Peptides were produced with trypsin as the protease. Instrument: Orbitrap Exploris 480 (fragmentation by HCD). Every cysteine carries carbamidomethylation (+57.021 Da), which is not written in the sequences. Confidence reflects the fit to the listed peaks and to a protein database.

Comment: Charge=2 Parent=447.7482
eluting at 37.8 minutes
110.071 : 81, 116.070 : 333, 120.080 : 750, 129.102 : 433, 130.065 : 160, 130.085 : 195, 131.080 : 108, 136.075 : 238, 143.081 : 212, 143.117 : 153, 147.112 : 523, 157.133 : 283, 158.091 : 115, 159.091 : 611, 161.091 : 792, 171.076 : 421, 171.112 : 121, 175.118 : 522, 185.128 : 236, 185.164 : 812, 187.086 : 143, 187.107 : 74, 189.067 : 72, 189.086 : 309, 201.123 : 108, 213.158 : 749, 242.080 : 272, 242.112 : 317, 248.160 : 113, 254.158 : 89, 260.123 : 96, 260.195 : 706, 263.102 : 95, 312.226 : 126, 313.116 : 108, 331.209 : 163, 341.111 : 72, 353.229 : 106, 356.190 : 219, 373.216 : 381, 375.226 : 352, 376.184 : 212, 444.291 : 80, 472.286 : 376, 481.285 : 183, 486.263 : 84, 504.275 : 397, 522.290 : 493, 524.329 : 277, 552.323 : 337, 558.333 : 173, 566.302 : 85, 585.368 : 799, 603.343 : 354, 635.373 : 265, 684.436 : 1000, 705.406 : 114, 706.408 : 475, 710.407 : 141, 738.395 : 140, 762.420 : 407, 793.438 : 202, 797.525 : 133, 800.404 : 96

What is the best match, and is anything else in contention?
TSAIFDLK, probability 0.99

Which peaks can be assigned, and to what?
imm. F at 120.08, y_1-18 at 129.10, y_1-17 at 130.09, y_1 at 147.11, a_2 at 161.09, b_2-18 at 171.08, b_2 at 189.09, b_3-18 at 242.11, b_3 at 260.12, y_2 at 260.20, y_3 at 375.23, int(IFD) at 376.18, y_4-18 at 504.28, y_4 at 522.29, y_5 at 635.37, y_6 at 706.41, y_7 at 793.44

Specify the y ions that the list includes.
y1, y2, y3, y4, y5, y6 and y7.

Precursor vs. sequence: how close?
Computed m/z 447.7502, giving -4.5 ppm error.

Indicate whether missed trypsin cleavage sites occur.
None were missed.

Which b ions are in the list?
b2 and b3.